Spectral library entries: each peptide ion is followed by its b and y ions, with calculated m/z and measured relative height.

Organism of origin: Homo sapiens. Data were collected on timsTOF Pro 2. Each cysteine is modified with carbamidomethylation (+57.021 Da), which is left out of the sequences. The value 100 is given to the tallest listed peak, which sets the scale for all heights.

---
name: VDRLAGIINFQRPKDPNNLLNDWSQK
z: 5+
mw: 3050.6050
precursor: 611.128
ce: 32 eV
mass: [275.171, 362.203, 371.204, 484.288, 548.283, 555.325, 612.346, 614.346, 616.307, 663.310, 692.396, 725.430, 777.353, 804.970, 834.921, 838.515, 862.484, 890.437, 912.971, 952.557, 968.032, 1003.521, 1099.626, 1107.556, 1117.564, 1164.098, 1328.659]
h: [40, 52, 32, 22, 4, 22, 48, 28, 21, 35, 30, 100, 62, 22, 27, 24, 15, 25, 28, 19, 34, 19, 21, 21, 22, 19, 21]
ion: ["y2", "y3", "b3", "b4", "y4", "b5", "b6", "b11^2+", "y10^2+", "y5", "b12^2+", "b7", "y6", "b14^2+", "y14^2+", "b8", "b15^2+", "y7", "y15^2+", "b9", "b17^2+", "y8", "b10", "y18^2+", "y9", "y19^2+", "y11"]

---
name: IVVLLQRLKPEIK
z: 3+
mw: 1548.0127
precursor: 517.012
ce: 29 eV
mass: [213.160, 260.197, 312.228, 389.239, 442.290, 486.292, 506.319, 562.861, 614.387, 619.403, 645.419, 668.937, 718.472, 727.471, 822.556, 883.572, 1011.631, 1124.715]
h: [12, 44, 25, 20, 19, 27, 17, 100, 18, 37, 29, 82, 90, 15, 7, 10, 15, 24]
ion: ["b2", "y2", "b3", "y3", "y7^2+", "y4", "y8^2+", "y9^2+", "y5", "y10^2+", "b11^2+", "y11^2+", "y12^2+", "y6", "b7", "y7", "y8", "y9"]

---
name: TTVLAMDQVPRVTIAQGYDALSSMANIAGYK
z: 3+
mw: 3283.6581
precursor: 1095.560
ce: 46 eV
mass: [302.171, 310.176, 438.235, 486.292, 665.362, 732.360, 844.901, 862.972, 867.439, 880.420, 954.471, 959.487, 1030.528, 1041.503, 1154.587, 1163.597, 1225.625, 1277.160, 1340.651, 1424.223, 1435.712, 1503.715, 1525.841]
h: [63, 47, 48, 71, 15, 40, 55, 13, 71, 76, 53, 46, 100, 71, 29, 52, 6, 46, 35, 50, 63, 32, 34]
ion: ["b3", "y2", "y4", "b5", "y6", "b7", "y16^2+", "b16^2+", "y8", "y17^2+", "y9", "b9", "b19^2+", "y10", "y11", "y22^2+", "y12", "y24^2+", "y13", "b27^2+", "y27^2+", "y14", "b14"]

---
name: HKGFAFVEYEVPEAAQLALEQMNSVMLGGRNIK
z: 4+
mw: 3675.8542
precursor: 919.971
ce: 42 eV
mass: [344.682, 379.238, 458.737, 470.251, 530.341, 540.269, 541.288, 587.362, 604.790, 644.384, 654.325, 688.357, 757.468, 787.425, 788.900, 838.409, 845.442, 880.961, 888.508, 902.439, 916.468, 937.503, 1001.532, 1037.051, 1051.041, 1072.569, 1074.609, 1079.531, 1185.617, 1208.573, 1235.151, 1299.673, 1307.642, 1445.725, 1677.847]
h: [100, 64, 42, 62, 34, 56, 61, 49, 65, 34, 66, 42, 7, 86, 79, 45, 52, 50, 28, 47, 80, 59, 72, 50, 80, 38, 64, 23, 79, 26, 42, 48, 57, 34, 29]
ion: ["b6^2+", "y7^2+", "b8^2+", "b4", "y4", "b9^2+", "b5", "y5", "b10^2+", "y6", "b11^2+", "b6", "y7", "b7", "y14^2+", "b15^2+", "y15^2+", "y16^2+", "y8", "b16^2+", "b8", "y17^2+", "y18^2+", "y19^2+", "b19^2+", "y20^2+", "y10", "b9", "y22^2+", "b10", "y23^2+", "y24^2+", "b11", "y26^2+", "y30^2+"]

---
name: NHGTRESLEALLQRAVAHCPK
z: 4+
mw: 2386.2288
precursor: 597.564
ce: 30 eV
mass: [244.166, 252.109, 404.196, 512.744, 533.782, 548.263, 566.279, 590.324, 604.805, 612.292, 646.866, 682.385, 746.906, 838.945, 888.479, 923.998, 1095.518]
h: [83, 100, 50, 72, 57, 77, 83, 66, 62, 62, 58, 80, 70, 77, 46, 53, 26]
ion: ["y2", "b2", "y3", "b9^2+", "y9^2+", "b10^2+", "b5", "y10^2+", "b11^2+", "y5", "y11^2+", "y12^2+", "y13^2+", "b15^2+", "b16^2+", "b17^2+", "b10"]

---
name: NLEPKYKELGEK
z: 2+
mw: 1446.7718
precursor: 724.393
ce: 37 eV
mass: [333.177, 357.177, 446.261, 575.304, 703.398, 745.388, 866.462, 873.483, 994.557, 1002.525, 1091.609, 1115.609, 1172.631, 1220.652, 1301.674]
h: [59, 82, 70, 27, 74, 55, 40, 51, 34, 62, 100, 30, 39, 28, 38]
ion: ["y3", "b3", "y4", "y5", "y6", "b6", "y7", "b7", "y8", "b8", "y9", "b9", "b10", "y10", "b11"]

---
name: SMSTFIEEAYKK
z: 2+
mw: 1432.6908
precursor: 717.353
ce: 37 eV
mass: [554.228, 767.393, 880.477, 996.434, 1027.546, 1128.594, 1215.626]
h: [50, 48, 91, 44, 100, 10, 82]
ion: ["b5", "y6", "y7", "b9", "y8", "y9", "y10"]

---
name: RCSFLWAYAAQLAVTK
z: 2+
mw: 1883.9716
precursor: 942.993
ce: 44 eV
mass: [248.160, 418.266, 659.409, 664.324, 850.403, 921.440, 1155.540, 1226.578, 1354.636, 1467.720]
h: [94, 100, 99, 72, 81, 33, 27, 25, 61, 55]
ion: ["y2", "y4", "y6", "b5", "b6", "b7", "b9", "b10", "b11", "b12"]

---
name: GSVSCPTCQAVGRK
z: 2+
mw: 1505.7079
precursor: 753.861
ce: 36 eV
mass: [360.235, 491.192, 818.430, 919.478, 1016.531, 1147.487, 1176.561, 1263.593]
h: [90, 41, 35, 12, 100, 62, 39, 37]
ion: ["y3", "b5", "y7", "y8", "y9", "b11", "y10", "y11"]

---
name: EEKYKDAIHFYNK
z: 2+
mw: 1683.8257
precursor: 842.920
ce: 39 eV
mass: [261.156, 424.219, 550.251, 571.287, 678.346, 708.346, 793.373, 892.468, 977.494, 1007.495, 1135.589, 1261.621, 1298.653, 1424.684]
h: [70, 74, 70, 92, 14, 61, 100, 22, 53, 15, 40, 27, 44, 20]
ion: ["y2", "y3", "b4", "y4", "b5", "y5", "b6", "y7", "b8", "y8", "y9", "b10", "y10", "b11"]